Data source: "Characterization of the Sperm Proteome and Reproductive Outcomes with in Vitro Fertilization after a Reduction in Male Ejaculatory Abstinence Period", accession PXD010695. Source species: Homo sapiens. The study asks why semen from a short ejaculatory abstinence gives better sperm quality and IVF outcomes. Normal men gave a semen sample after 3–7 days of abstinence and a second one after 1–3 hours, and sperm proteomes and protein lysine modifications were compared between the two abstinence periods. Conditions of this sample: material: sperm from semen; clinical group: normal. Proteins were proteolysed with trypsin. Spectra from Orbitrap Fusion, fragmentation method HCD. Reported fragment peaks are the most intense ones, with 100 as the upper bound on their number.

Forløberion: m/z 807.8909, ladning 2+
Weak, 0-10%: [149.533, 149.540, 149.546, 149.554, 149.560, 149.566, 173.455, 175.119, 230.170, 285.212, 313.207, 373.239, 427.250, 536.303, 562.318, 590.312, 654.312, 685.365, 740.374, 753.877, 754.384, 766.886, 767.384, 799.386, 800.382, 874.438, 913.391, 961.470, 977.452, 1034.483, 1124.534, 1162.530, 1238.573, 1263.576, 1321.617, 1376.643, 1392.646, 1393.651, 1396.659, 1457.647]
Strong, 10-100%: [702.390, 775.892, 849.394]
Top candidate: (+229.16)-M(+15.99)NYSGDQGQTIR
Probability correct: 99%
Alternatives: none close
Modified residues: a TMT 6/10/11-plex tag on the N-terminus and oxidation on M1 | Molecular formula: C63[13C]4H108N19[15N]O24S | Calculated mass: 1613.7671 Da | Precursor mass error: +0.1 ppm | Protein: E3 ubiquitin-protein ligase UBR4 (UBR4, Q5T4S7) | Precursor neutral mass: 1613.767 Da
Fragment matches:
- y1 +R, 175.119
- y6, 702.390
- y8 +GD, 874.438
- y9 +S, 961.470
- y10 +Y, 1124.534
- y11 +N, 1238.573
- b3 +(+229.16)-M(+15.99)NY, 654.312
- b6 +SGD, 913.391
- y6-NH3, 685.365
- y7-NH3, 800.382
- b2-CH4SO, 427.250
- b3-CH4SO, 590.312
- b6-CH4SO, 849.394
- b7-CH4SO, 977.452
- b9-CH4SO, 1162.530
- b10-CH4SO, 1263.576
- prec-CH4SO(2+), 775.892
- cleaved tag, 230.170